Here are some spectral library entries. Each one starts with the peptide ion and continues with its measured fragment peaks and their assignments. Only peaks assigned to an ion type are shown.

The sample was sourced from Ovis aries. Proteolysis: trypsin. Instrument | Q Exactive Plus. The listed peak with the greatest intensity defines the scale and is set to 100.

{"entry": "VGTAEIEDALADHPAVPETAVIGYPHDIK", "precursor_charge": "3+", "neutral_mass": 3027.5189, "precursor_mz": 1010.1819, "data": {"229.118": [11, "internal DI"],"235.119": [18, "internal HP"],"240.134": [27, "b3-H2O"],"258.145": [27, "b3"],"311.171": [20, "b4-H2O"],"328.151": [10, "internal PET"],"350.146": [25, "internal DHP"],"359.155": [15, "internal GTAE"],"375.224": [18, "y3"],"440.214": [22, "b5-H2O"],"458.222": [16, "b5"],"463.230": [16, "internal PHDI"],"498.256": [16, "internal PETAV"],"609.335": [100, "y5"],"772.396": [12, "y6"],"829.419": [64, "y7"],"942.505": [40, "y8"],"1041.563": [17, "y9"],"1112.608": [12, "y10"],"1213.654": [11, "y11"],"1322.616": [12, "b13"],"1350.684": [12, "y25++"],"1439.756": [92, "y13"],"1538.804": [11, "y14"],"1589.792": [15, "b16"],"1706.911": [44, "y16"],"1707.924": [51, "y16 isotope"]}}
ID confidence: 0.99